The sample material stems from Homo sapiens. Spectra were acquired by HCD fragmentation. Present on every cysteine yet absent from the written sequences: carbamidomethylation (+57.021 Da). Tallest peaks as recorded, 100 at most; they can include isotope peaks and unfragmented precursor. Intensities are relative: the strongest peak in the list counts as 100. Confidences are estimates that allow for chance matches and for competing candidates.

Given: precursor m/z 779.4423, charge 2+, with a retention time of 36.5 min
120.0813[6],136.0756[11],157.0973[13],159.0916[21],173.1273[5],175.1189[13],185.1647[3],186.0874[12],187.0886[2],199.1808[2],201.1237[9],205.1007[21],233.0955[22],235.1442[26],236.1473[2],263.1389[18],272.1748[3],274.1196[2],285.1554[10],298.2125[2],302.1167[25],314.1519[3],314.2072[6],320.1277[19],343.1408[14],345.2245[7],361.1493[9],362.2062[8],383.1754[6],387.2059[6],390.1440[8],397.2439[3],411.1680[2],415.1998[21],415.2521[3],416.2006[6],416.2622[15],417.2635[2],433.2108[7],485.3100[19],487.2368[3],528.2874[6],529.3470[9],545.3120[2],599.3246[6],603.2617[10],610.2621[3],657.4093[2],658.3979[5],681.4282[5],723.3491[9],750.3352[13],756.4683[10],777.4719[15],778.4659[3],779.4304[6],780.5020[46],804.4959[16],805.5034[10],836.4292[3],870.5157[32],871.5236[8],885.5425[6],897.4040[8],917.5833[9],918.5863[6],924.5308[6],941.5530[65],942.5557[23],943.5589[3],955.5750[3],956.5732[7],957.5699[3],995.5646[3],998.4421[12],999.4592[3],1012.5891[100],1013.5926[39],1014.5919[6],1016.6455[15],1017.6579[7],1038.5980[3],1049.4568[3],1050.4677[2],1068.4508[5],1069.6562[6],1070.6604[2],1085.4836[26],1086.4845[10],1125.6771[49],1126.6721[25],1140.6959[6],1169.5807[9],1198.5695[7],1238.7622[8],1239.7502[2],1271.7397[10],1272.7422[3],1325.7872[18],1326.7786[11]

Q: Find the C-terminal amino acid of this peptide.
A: Arginine (R)

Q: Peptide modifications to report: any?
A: No.

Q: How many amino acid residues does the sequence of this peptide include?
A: 15 residues.

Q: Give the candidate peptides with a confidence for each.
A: TMSLLAANNLLAGLR (prob. 0.99)

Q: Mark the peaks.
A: 173.1273 = int(SL-CO) | 175.1189 = y1 | 186.0874 = int(AN) | 187.0886 = int(AN) isotope | 201.1237 = int(SL) | 205.1007 = a2 | 233.0955 = b2 | 298.2125 = int(LLA) | 302.1167 = b3-H2O | 314.2072 = int(SLL) | 320.1277 = b3 | 345.2245 = y3 | 415.1998 = b4-H2O | 416.2006 = b4-H2O isotope | 416.2622 = y4 | 417.2635 = y4 isotope | 433.2108 = b4 | 528.2874 = b5-H2O | 529.3470 = y5 | 599.3246 = b6-H2O | 756.4683 = y7 | 870.5157 = y8 | 871.5236 = y8 isotope | 924.5308 = y9-NH3 | 941.5530 = y9 | 942.5557 = y9 isotope | 943.5589 = y9 2nd isotope | 995.5646 = y10-NH3 | 1012.5891 = y10 | 1013.5926 = y10 isotope | 1014.5919 = y10 2nd isotope | 1125.6771 = y11 | 1126.6721 = y11 isotope | 1238.7622 = y12 | 1325.7872 = y13

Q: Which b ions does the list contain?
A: b2, b3 and b4.

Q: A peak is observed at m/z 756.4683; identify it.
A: Assignment for m/z 756.4683: y7, i.e. the last 7 residues (NLLAGLR), charge 1+.

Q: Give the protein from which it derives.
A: Glyoxylate reductase/hydroxypyruvate reductase (GRHPR, Q9UBQ7), residues 304 to 318.